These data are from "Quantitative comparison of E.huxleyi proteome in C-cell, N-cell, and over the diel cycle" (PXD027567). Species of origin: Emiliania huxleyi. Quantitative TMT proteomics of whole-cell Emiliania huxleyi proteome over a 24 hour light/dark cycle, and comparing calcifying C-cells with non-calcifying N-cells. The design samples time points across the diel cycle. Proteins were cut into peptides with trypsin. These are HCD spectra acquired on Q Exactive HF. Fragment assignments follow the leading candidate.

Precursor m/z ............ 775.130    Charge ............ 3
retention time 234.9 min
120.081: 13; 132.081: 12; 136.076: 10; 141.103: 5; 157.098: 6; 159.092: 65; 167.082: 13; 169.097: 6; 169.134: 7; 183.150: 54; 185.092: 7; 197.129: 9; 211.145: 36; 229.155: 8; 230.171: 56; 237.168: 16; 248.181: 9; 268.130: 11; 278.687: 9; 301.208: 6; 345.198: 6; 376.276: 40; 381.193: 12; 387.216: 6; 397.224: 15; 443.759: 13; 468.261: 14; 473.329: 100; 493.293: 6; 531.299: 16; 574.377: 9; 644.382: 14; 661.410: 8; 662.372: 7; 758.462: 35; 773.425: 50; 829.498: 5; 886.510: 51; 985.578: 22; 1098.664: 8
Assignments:
ion	m/z
y1	376.276
y2	473.329
y2++	237.168
y3	574.377
y4	661.410
y5	758.462
y6	829.498
b1	301.208
b3	531.299
b4	644.382
b5	773.425
b6	886.510
b7	985.578
b8	1098.664
y3-H2O++	278.687
int. AP-CO	141.103
int. PS-CO	157.098
int. PS-H2O	167.082
int. AP	169.097
int. LP-CO	183.150
int. PS	185.092
int. LP	211.145
int. PLW	397.224
int. PLWA	468.261
imm. W	159.092
cleaved tag	230.171
Peptide: (+229.16)-ATELELVLPLWAPSTPK(+229.16) [99%]
PTMs: a TMT 6/10/11-plex tag on the N-terminus and a TMT 6/10/11-plex tag on K17
Molecular formula: C104[13C]8H181N21[15N]2O29
Calculated mass: 2322.3605 Da
Cleavages seen: 13 of 16
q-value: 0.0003
Order not fixed by the main ion series: T2-E3, P9-W11